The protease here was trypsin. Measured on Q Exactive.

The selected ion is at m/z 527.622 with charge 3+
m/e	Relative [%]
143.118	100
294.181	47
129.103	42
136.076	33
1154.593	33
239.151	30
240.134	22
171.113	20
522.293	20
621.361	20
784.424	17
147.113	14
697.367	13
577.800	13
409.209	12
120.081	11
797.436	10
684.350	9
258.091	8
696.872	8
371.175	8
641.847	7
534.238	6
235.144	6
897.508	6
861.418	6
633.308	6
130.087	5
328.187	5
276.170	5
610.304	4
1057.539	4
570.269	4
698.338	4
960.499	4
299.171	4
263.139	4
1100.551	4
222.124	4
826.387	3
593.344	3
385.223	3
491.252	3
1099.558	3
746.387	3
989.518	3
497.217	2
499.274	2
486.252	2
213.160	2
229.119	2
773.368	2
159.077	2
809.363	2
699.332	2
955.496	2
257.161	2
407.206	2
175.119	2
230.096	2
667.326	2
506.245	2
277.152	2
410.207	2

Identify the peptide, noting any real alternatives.
GLQKPC[Carbamidomethyl]LYVLDFK
Confidence: near certain, 99%

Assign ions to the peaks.
F immonium = 120.081, y1-18 = 129.103, y1-17 = 130.087, Y immonium = 136.076, a2 = 143.118, y1 = 147.113, b2 = 171.113, int VL = 213.160, int LD = 229.119, int PC[Carbamidomethyl]-28 = 230.096, int YV-28 = 235.144, int QK = 257.161, int PC[Carbamidomethyl] = 258.091, int YV = 263.139, y2-18 = 276.170, y2-17 = 277.152, y2 = 294.181, b3 = 299.171, int VLD = 328.187, int PC[Carbamidomethyl]L = 371.175, y3 = 409.209, y3 M+1 = 410.207, int YVLD = 491.252, int KPC[Carbamidomethyl]L = 499.274, y4 = 522.293, int PC[Carbamidomethyl]LY = 534.238, y9(2+) = 577.800, y5 = 621.361, int PC[Carbamidomethyl]LYV = 633.308, y10(2+) = 641.847, b6-17 = 667.326, b6 = 684.350, y11-18(2+) = 696.872, y11-17(2+) = 697.367, int PC[Carbamidomethyl]LYVL = 746.387, y6 = 784.424, b7 = 797.436, y7 = 897.508, b8 = 960.499, y8 = 1057.539, y9 = 1154.593